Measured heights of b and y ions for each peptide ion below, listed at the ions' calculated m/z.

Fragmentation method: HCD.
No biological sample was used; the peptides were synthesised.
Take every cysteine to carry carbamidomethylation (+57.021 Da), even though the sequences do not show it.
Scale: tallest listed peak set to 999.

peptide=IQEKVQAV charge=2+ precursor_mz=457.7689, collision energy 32
118.09 / 809 (y(1))
189.12 / 549 (y(2))
242.15 / 739 (b(2))
317.18 / 250 (y(3))
363.71 / 30 (b(6)^2)
371.19 / 230 (b(3))
399.23 / 90 (b(7)^2)
401.23 / 40 (y(7)^2)
416.25 / 150 (y(4))
499.29 / 80 (b(4))
544.35 / 370 (y(5))
598.36 / 200 (b(5))
673.39 / 999 (y(6))
726.41 / 160 (b(6))
797.45 / 120 (b(7))
801.45 / 440 (y(7))

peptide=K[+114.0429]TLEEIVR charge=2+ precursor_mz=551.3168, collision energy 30
175.12 / 160 (y(1))
274.19 / 120 (y(2))
344.19 / 170 (b(2))
387.27 / 120 (y(3))
457.28 / 120 (b(3))
516.31 / 220 (y(4))
586.32 / 40 (b(4))
645.36 / 390 (y(5))
715.36 / 60 (b(5))
758.44 / 999 (y(6))
828.45 / 50 (b(6))
859.49 / 549 (y(7))
927.51 / 30 (b(7))

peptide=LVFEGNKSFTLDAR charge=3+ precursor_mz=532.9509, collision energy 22
213.16 / 250 (b(2))
246.16 / 90 (y(2))
288.16 / 10 (y(5)^2)
360.23 / 20 (b(3))
361.18 / 20 (y(3))
474.27 / 30 (y(4))
489.27 / 10 (b(4))
554.79 / 120 (y(10)^2)
575.31 / 40 (y(5))
619.31 / 100 (y(11)^2)
692.85 / 999 (y(12)^2)
722.38 / 10 (y(6))
742.38 / 70 (y(13)^2)
809.42 / 10 (y(7))

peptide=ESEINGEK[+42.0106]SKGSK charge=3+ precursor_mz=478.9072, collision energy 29
147.11 / 80 (y(1))
217.08 / 80 (b(2))
234.14 / 30 (y(2))
253.65 / 10 (y(5)^2)
291.17 / 90 (y(3))
338.70 / 90 (y(6)^2)
346.12 / 10 (b(3))
403.22 / 40 (y(7)^2)
419.26 / 30 (y(4))
431.74 / 589 (y(8)^2)
488.76 / 999 (y(9)^2)
506.29 / 110 (y(5))
545.30 / 300 (y(10)^2)
609.82 / 110 (y(11)^2)
653.34 / 100 (y(12)^2)
676.40 / 130 (y(6))
805.44 / 20 (y(7))
862.46 / 90 (y(8))
976.51 / 40 (y(9))

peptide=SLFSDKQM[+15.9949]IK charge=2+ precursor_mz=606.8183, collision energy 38
147.11 / 450 (y(1))
201.12 / 999 (b(2))
260.20 / 180 (y(2))
332.20 / 70 (y(5)^2)
348.19 / 160 (b(3))
389.71 / 60 (y(6)^2)
407.23 / 350 (y(3))
433.23 / 240 (y(7)^2)
506.76 / 300 (y(8)^2)
535.29 / 180 (y(4))
663.39 / 290 (y(5))
678.35 / 50 (b(6))
778.41 / 200 (y(6))
806.40 / 120 (b(7))
865.44 / 599 (y(7))
953.44 / 60 (b(8))
1012.51 / 370 (y(8))

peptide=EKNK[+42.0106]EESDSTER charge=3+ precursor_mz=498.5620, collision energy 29
175.12 / 230 (y(1))
246.62 / 30 (y(4)^2)
258.14 / 80 (b(2))
304.16 / 220 (y(2))
405.21 / 370 (y(3))
492.24 / 999 (y(4))
542.29 / 70 (b(4))
607.27 / 789 (y(5))
671.34 / 110 (b(5))
694.30 / 859 (y(6))
800.38 / 30 (b(6))
823.34 / 270 (y(7))
952.39 / 20 (y(8))

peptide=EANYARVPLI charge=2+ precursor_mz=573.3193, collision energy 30
132.10 / 440 (y(1))
201.09 / 270 (b(2))
245.19 / 80 (y(2))
315.13 / 260 (b(3))
342.24 / 609 (y(3))
402.70 / 100 (b(7)^2)
441.31 / 110 (y(4))
451.23 / 170 (b(8)^2)
478.19 / 50 (b(4))
507.77 / 60 (b(9)^2)
597.41 / 310 (y(5))
668.45 / 999 (y(6))
705.33 / 230 (b(6))
804.40 / 669 (b(7))
831.51 / 549 (y(7))
945.55 / 559 (y(8))
1014.54 / 360 (b(9))